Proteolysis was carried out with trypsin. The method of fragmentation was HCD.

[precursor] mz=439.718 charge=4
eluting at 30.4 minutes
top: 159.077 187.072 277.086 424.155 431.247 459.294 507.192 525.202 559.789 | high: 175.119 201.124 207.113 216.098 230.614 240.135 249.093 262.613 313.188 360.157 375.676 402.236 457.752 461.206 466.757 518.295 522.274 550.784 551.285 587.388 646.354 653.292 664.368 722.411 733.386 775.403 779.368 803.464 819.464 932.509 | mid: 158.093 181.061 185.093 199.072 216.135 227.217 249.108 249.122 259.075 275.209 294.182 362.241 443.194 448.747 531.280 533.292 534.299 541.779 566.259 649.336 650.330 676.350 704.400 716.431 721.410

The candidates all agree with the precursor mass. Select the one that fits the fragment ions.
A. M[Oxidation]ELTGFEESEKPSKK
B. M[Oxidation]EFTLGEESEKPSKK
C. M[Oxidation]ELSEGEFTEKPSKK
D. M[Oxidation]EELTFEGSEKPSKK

Answer: B, M[Oxidation]EFTLGEESEKPSKK. b and y ions matched: 11 for A, 14 for B, 6 for C and 8 for D.

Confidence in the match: near certain
Marked peaks: 159.077 (internal-GE-CO) | 185.093 (internal-PS) | 187.072 (internal-GE) | 216.135 (internal-SK) | 249.093 (a(2)) | 249.122 (internal-FT) | 259.075 (b(2)-H2O) | 275.209 (y(2)) | 277.086 (b(2)) | 313.188 (internal-KPS) | 360.157 (b(3)-CH4SO) | 362.241 (y(3)) | 402.236 (y(7)^2+) | 424.155 (b(3)) | 457.752 (y(8)-H2O^2+) | 459.294 (y(4)) | 461.206 (b(4)-CH4SO) | 466.757 (y(8)^2+) | 507.192 (b(4)-H2O) | 522.274 (y(9)-H2O^2+) | 525.202 (b(4)) | 531.280 (y(9)^2+) | 550.784 (y(10)-H2O^2+) | 559.789 (y(10)^2+) | 587.388 (y(5)) | 716.431 (y(6)) | 803.464 (y(7)) | 932.509 (y(8))